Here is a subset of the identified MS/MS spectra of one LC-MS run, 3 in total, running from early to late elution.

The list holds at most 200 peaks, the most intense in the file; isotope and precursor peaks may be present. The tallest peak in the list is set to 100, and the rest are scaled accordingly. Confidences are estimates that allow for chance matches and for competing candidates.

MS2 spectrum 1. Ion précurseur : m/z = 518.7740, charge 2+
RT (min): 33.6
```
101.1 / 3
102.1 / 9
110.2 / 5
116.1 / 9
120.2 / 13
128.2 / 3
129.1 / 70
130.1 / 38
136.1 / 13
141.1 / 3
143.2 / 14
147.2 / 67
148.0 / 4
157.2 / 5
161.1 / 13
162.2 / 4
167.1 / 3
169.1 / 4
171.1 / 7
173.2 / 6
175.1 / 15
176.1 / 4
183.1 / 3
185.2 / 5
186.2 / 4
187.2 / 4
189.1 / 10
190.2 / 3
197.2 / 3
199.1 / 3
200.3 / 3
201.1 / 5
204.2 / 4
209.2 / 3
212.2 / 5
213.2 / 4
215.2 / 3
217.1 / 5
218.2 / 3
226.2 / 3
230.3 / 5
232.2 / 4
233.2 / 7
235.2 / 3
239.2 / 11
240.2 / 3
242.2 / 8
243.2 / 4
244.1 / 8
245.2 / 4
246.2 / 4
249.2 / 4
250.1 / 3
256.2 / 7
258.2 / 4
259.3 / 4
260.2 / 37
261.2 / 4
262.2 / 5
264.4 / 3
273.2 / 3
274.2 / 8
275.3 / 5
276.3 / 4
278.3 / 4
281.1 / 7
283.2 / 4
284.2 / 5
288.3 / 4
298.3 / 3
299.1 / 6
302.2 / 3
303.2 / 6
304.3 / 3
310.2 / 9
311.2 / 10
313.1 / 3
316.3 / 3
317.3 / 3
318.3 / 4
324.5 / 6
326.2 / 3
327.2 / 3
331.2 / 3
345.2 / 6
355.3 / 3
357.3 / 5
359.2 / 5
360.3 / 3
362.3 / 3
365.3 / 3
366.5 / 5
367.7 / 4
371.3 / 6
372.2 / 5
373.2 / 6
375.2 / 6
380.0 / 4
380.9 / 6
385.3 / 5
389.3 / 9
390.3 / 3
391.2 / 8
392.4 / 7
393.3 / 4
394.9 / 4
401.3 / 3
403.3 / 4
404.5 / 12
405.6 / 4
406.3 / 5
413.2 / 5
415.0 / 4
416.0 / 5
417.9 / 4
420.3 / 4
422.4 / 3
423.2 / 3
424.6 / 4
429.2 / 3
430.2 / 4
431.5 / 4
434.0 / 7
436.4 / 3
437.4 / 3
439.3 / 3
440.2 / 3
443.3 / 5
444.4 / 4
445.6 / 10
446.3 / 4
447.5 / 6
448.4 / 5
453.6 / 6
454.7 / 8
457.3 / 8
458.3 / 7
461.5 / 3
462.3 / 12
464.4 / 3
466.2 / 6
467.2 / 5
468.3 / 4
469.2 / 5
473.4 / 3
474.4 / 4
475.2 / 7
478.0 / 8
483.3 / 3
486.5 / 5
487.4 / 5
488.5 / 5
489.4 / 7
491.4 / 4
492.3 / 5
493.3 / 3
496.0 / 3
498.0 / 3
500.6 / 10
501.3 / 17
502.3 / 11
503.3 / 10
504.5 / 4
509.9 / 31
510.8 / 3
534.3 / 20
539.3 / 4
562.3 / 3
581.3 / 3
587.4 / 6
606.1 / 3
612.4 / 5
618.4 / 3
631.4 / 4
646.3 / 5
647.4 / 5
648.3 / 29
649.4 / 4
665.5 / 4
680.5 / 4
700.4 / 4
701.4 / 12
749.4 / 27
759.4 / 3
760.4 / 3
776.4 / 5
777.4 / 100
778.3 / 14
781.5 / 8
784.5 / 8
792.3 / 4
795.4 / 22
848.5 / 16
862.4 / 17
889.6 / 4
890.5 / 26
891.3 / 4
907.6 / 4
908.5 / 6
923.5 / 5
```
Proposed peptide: VRYDNELK, very high
Assigned peaks: {"147.2": "y1", "260.2": "y2", "389.3": "y3", "503.3": "y4", "781.5": "y6", "256.2": "b2", "534.3": "b4", "648.3": "b5", "777.4": "b6", "890.5": "b7", "129.1": "y1-H2O", "242.2": "y2-H2O", "239.2": "b2-NH3", "401.3": "b3-H2O", "749.4": "a6", "862.4": "a7", "509.9": "parent-H2O^2", "136.1": "Y immonium", "390.3": "y3+i", "504.5": "y4+i", "649.4": "b5+i", "778.3": "b6+i", "891.3": "b7+i"}

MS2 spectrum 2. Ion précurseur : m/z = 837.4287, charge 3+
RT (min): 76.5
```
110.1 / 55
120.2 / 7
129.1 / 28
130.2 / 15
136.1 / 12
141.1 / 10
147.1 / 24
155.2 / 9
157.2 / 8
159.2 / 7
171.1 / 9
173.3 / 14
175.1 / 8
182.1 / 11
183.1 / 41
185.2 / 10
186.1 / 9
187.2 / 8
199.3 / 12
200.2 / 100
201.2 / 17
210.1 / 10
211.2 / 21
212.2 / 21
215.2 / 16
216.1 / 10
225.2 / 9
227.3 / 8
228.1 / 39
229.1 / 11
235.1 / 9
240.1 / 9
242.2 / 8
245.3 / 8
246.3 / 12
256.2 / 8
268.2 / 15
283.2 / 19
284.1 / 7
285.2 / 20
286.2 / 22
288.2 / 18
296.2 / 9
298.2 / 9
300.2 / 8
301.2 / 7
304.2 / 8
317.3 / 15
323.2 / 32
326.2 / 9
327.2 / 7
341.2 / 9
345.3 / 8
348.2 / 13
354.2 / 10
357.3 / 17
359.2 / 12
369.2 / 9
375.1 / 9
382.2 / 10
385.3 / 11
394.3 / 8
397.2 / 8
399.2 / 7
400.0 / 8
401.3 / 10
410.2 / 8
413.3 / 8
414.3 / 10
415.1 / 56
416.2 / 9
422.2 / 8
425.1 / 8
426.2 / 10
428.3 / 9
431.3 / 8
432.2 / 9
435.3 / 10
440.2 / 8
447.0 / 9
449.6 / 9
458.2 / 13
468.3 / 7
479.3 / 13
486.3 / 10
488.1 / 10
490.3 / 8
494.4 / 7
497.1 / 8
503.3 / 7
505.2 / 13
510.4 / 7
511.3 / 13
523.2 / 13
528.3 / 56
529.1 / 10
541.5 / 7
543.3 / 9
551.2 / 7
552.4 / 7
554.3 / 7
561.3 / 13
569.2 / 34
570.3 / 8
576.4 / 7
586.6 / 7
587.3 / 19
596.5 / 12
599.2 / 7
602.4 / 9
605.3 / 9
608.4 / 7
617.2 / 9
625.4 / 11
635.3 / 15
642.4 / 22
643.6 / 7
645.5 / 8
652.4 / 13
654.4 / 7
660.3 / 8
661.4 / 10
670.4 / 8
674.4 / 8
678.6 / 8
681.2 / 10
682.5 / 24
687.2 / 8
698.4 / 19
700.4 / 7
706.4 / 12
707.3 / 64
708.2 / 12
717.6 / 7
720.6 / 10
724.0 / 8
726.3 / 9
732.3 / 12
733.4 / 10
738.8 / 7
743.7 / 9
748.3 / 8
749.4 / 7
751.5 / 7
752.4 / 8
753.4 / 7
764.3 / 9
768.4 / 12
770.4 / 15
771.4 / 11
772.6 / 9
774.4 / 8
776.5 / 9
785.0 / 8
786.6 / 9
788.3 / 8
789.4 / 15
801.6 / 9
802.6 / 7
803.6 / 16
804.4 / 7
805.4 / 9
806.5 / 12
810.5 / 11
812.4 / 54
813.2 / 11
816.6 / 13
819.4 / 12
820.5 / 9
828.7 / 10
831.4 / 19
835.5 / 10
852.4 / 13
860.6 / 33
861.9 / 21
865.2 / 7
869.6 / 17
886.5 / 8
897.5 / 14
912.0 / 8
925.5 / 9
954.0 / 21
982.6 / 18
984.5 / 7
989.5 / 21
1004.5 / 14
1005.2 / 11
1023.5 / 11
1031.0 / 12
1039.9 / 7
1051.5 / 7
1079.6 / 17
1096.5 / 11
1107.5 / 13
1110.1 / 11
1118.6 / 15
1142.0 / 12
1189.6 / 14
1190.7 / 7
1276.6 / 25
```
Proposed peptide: QVGM[Oxidation]ATLAVPIHSAEEAFNPNAVK, very high
Assigned peaks: {"147.1": "y1", "246.3": "y2", "317.3": "y3", "159.2": "y3^2", "431.3": "y4", "528.3": "y5", "642.4": "y6", "789.4": "y7", "860.6": "y8", "989.5": "y9", "1118.6": "y10", "1189.6": "y11", "1276.6": "y12", "707.3": "y13^2", "812.4": "y15^2", "897.5": "y17^2", "954.0": "y18^2", "1004.5": "y19^2", "228.1": "b2", "285.2": "b3", "432.2": "b4", "503.3": "b5", "984.5": "b10", "661.4": "b13^2", "129.1": "y1-H2O", "300.2": "y3-NH3", "413.3": "y4-H2O", "511.3": "y5-NH3", "625.4": "y6-NH3", "210.1": "b2-H2O", "268.2": "b3-NH3", "415.1": "b4-NH3", "770.4": "b8-H2O", "1079.6": "b11-H2O", "200.2": "a2", "414.3": "y4-NH3 or b4-H2O", "110.1": "H immonium", "120.2": "F immonium", "416.2": "b4-NH3+i", "529.1": "y5+i", "643.6": "y6+i", "1190.7": "y11+i"}

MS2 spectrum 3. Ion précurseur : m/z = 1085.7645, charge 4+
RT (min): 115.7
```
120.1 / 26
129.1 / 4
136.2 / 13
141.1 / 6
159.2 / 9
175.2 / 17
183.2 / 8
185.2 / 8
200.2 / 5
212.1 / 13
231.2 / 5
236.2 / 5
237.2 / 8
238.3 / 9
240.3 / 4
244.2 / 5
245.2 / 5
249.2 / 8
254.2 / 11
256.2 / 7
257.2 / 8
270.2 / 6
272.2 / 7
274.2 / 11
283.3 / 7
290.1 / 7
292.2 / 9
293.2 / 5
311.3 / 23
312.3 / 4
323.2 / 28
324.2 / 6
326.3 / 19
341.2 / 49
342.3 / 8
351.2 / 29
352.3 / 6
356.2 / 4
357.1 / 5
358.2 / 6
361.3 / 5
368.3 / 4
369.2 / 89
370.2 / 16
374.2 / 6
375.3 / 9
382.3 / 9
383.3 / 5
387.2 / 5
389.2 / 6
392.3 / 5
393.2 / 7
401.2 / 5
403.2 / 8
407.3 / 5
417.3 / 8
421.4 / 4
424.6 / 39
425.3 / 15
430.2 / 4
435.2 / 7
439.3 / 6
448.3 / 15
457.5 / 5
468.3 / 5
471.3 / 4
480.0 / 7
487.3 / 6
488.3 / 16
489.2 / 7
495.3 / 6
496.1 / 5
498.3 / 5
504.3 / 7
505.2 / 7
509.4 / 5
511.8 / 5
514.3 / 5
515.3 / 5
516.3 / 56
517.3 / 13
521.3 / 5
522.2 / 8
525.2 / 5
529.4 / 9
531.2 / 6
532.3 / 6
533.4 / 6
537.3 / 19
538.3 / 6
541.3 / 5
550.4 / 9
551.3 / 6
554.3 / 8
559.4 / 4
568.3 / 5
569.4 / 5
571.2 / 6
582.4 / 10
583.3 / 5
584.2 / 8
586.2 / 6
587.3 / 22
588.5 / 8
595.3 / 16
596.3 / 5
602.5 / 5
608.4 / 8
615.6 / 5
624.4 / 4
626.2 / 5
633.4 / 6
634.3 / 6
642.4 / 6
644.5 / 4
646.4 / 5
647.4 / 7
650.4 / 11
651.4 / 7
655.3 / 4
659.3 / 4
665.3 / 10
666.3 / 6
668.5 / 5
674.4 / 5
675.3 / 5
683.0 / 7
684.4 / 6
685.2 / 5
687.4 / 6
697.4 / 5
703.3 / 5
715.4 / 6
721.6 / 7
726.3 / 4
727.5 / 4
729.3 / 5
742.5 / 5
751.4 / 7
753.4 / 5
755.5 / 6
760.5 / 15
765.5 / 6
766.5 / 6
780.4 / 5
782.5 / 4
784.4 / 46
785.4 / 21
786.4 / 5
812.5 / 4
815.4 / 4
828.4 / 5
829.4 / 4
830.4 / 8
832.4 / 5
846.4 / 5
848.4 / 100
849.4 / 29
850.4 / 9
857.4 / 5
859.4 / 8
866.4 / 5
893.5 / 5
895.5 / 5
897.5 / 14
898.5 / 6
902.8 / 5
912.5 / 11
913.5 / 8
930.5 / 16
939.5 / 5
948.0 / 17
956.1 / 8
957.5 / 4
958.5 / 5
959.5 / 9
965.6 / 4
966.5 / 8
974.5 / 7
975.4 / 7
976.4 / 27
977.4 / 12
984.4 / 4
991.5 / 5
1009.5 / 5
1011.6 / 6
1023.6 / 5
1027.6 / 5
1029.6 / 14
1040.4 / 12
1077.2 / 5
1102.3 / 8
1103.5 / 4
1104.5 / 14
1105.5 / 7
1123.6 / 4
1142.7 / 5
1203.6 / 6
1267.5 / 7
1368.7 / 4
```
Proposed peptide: [Gln->pyro-Glu]-QASVFAPNVLILDQNM[Oxidation]TPSAFFPSSYFTYQQPGVM[Oxidation]SADR, high
Assigned peaks: {"175.2": "y1", "290.1": "y2", "361.3": "y3", "448.3": "y4", "595.3": "y5", "751.4": "y7", "848.4": "y8", "424.6": "y8^2", "976.4": "y9", "1104.5": "y10", "1368.7": "y12", "183.2": "b2", "270.2": "b3", "369.2": "b4", "516.3": "b5", "587.3": "b6", "684.4": "b7", "897.5": "b9", "959.5": "y9-NH3", "351.2": "b4-H2O", "341.2": "a4", "488.3": "a5", "120.1": "F immonium", "136.2": "Y immonium", "370.2": "b4+i", "517.3": "b5+i", "588.5": "b6+i", "596.3": "y5+i", "849.4": "y8+i", "898.5": "b9+i", "977.4": "y9+i", "1105.5": "y10+i"}

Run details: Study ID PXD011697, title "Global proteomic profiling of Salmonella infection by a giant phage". The sample derives from Salmonella phage SPN3US. Sample conditions: material: cells; medium: M9CA medium with glucose. The sample was digested using trypsin. The measurements were made on Orbitrap Fusion Lumos. Fragment m/z values are accurate only to about 0.5.